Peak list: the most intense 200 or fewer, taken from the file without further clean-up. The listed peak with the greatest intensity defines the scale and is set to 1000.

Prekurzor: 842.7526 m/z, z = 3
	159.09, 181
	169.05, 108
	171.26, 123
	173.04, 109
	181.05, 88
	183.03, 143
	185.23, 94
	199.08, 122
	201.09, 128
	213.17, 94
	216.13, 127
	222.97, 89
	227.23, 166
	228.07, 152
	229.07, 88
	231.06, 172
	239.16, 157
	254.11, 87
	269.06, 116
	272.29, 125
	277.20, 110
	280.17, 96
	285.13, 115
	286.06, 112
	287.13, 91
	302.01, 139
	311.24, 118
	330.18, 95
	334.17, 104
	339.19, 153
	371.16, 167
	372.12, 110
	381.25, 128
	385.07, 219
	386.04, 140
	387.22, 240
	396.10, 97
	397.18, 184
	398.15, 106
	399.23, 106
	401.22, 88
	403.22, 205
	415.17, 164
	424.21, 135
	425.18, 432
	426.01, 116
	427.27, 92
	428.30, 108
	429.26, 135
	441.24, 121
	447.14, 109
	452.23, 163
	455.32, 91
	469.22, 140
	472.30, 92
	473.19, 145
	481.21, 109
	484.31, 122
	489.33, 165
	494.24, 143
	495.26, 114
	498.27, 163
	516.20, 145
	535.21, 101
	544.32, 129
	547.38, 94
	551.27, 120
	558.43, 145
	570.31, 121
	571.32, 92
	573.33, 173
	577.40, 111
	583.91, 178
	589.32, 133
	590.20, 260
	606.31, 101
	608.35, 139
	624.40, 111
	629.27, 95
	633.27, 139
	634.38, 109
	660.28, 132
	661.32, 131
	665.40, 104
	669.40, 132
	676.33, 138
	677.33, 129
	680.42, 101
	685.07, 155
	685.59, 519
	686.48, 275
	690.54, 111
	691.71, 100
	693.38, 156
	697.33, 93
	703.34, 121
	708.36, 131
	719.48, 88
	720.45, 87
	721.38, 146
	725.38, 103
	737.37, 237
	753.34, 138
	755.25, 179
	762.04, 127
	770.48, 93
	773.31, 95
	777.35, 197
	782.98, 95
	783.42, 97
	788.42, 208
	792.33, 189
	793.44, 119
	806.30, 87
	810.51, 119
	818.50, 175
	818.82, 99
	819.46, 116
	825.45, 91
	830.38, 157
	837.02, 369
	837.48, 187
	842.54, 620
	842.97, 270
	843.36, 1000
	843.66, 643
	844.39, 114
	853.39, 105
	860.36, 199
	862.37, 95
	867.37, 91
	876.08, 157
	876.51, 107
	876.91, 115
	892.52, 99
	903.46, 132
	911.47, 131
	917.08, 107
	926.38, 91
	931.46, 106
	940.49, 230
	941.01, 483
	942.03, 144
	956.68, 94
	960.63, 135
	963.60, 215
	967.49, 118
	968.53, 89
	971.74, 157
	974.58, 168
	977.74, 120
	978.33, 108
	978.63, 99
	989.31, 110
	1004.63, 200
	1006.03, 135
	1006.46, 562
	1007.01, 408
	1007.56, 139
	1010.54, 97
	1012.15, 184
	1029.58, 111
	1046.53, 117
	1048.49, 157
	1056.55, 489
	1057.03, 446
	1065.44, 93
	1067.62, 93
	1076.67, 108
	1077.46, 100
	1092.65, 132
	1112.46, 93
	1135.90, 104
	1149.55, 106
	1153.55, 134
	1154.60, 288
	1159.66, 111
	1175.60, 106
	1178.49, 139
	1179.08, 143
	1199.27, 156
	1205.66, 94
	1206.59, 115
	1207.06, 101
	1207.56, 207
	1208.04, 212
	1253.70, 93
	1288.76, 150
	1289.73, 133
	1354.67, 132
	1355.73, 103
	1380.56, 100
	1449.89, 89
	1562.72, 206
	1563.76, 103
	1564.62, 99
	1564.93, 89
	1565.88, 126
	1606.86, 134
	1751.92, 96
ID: IGDETMEDADLAINAHAVLSAIEK
Estimated probability: 0.99
PTMs: none
Formula: C107H176N28O40S
Monoisotopic mass: 2525.2319 Da
Intensity explained: 12%
Taxon: Nitrosopumilus maritimus
Residues whose order the peaks leave open: D3-E4, E7-D8, L11-A12, I13-A15, A17-L19, S20-K24
Fragment annotation: 547.38 -> y5+, 830.38 -> y8+, 967.49 -> y9+, 633.27 -> y12++, 1449.89 -> y14+, 725.38 -> y14++, 782.98 -> y15++, 818.50 -> y16++, 940.49 -> y18++, 1006.46 -> y19++, 1056.55 -> y20++, 1178.49 -> y22++, 1207.56 -> y23++, 171.26 -> b2+, 415.17 -> b4+, 516.20 -> b5+, 397.18 -> b4-H2O+, 629.27 -> b6-H2O+, 837.02 -> p-H2O+++, 968.53 -> y9+ isotope

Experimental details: Origin (species): Nitrosopumilus maritimus SCM1. Sample conditions: strain: SCM1; material: whole cells; medium: trace metal clean medium with 1 mM ammonia. Protein cleavage by trypsin. Measured on Orbitrap Fusion. Low-resolution MS/MS; allow 0.5 m/z on fragment masses.